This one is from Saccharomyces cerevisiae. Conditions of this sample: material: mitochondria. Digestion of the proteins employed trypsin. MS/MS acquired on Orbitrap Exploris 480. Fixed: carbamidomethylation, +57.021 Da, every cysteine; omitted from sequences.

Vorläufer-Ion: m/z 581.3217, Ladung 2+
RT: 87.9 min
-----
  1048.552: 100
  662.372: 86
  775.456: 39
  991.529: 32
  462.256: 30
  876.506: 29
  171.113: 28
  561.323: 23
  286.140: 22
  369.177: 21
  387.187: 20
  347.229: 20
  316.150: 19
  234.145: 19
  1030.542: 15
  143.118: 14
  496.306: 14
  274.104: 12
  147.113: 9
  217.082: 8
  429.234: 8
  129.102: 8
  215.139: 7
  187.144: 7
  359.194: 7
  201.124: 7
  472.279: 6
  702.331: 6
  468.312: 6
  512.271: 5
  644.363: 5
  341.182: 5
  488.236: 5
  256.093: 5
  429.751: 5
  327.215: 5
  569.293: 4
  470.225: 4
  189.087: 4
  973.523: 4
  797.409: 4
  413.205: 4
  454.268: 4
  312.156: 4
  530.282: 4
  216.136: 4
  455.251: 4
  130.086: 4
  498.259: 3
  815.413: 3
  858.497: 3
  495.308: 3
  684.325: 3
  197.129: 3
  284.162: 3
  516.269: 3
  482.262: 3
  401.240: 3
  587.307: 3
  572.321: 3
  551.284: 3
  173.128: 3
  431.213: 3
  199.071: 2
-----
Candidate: IGDTITVDLSK
Confidence: near certain
Modified residues: none | Chemical formula: C50H88N12O19 | Monoisotopic mass: 1160.6289 Da | Error: -0.0 ppm | Backbone bonds with an ion: 10 of 10 | Protein match: D-lactate dehydrogenase [cytochrome] 1, mitochondrial (DLD1, P32891) | Location: 195-205 | Stretches of unproven order: none
Ions assigned:
y_10	1048.552
y_6	662.372
y_7	775.456
y_9	991.529
y_4	462.256
y_8	876.506
b_2	171.113
y_5	561.323
b_3	286.140
b_4-H2O	369.177
b_4	387.187
y_3	347.229
int. TVD	316.150
y_2	234.145
y_10-H2O	1030.542
a_2	143.118
int. GDT	274.104
y_1	147.113
int. DT	217.082
int. ITVD	429.234
y_1-H2O	129.102
int. TI	215.139
int. TI-CO	187.144
a_4	359.194
int. TV	201.124
y_6-H2O	644.363
int. GDT-H2O	256.093
y_8-H2O++	429.751
int. DT-CO	189.087
y_9-H2O	973.523
b_8-H2O	797.409
y_2-H2O	216.136
y_1-NH3	130.086
b_8	815.413
y_8-H2O	858.497
int. TI-H2O	197.129
y_10-NH3++	516.269
b_5-H2O	482.262
precursor-H2O++	572.321
int. TV-CO	173.128
int. DTIT	431.213
int. DT-H2O	199.071